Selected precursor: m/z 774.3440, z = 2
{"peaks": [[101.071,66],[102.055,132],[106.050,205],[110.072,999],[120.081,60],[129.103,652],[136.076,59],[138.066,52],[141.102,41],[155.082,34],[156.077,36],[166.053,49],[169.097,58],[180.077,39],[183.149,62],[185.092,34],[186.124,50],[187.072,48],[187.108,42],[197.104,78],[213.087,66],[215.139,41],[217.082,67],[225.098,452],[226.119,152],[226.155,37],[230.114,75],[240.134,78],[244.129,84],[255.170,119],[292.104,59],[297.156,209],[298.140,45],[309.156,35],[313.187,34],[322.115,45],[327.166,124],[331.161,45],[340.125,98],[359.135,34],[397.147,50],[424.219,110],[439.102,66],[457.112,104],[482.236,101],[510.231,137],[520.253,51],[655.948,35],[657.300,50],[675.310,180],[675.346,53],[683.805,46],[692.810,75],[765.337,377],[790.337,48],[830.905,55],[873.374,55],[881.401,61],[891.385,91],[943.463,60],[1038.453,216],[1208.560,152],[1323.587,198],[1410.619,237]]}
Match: HSDGIFTDSYSRY (99%)
Modifications: none
Molecular formula: C68H94N18O24
Calculated monoisotopic mass: 1546.6688 Da
Share of listed intensity explained: 52%
Bonds covered: 9 of 12
Species: Mus musculus
Precursor neutral mass: 1546.673 Da
Ions assigned:
immonium H: 110.072
immonium F: 120.081
immonium Y: 136.076
a2: 197.104
int TD: 217.082
b2: 225.098
b3-18: 322.115
b3: 340.125
b4: 397.147
a5: 482.236
b5: 510.231
b6: 657.300
y5: 675.310
b12^2: 683.805
p-18^2: 765.337
y6: 790.337
b8: 873.374
y7: 891.385
y8: 1038.453
y10: 1208.560
y11: 1323.587
y12: 1410.619

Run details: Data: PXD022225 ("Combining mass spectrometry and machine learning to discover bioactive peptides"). The sample comes from Mus musculus. Sample conditions: material: brain; strain: C57BL/KS; genotype: Lepr db/+; health: lean control; time: age 15 weeks. These are peptides measured without any protease digest. The spectra were recorded with HCD fragmentation.